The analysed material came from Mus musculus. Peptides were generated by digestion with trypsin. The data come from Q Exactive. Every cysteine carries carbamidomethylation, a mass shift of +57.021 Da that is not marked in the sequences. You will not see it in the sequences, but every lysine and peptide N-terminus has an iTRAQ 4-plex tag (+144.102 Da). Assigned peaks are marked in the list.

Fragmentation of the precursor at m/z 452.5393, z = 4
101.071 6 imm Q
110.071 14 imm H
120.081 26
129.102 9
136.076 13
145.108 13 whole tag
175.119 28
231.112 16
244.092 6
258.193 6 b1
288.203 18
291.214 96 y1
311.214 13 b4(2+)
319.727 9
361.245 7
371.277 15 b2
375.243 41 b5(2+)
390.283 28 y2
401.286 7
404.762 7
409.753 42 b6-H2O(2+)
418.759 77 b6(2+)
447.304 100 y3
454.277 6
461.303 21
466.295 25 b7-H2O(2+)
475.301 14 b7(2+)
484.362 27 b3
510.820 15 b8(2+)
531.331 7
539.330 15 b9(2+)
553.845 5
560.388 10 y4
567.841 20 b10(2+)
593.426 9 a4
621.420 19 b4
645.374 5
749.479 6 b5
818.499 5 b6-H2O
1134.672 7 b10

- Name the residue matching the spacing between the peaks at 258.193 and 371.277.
  The gap amounts to 113.084; the matching residue is leucine or isoleucine (L/I) at residue mass 113.084.

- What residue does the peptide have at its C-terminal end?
  It is lysine (K).

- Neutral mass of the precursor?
  1806.128 Da. Working: subtract the proton mass 1.00728 from the m/z, then multiply by 4.

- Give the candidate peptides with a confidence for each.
  LLIHQSLAGGIIGVK (0.99)

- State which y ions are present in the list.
  y1, y2, y3 and y4.

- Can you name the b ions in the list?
  b1, b2, b3, b4, b5, b6, b7, b8, b9 and b10.

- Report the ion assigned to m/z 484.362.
  The ion at m/z 484.362 is b3, corresponding to the first 3 residues (LLI), charge 1+.

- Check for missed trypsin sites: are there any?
  No missed sites.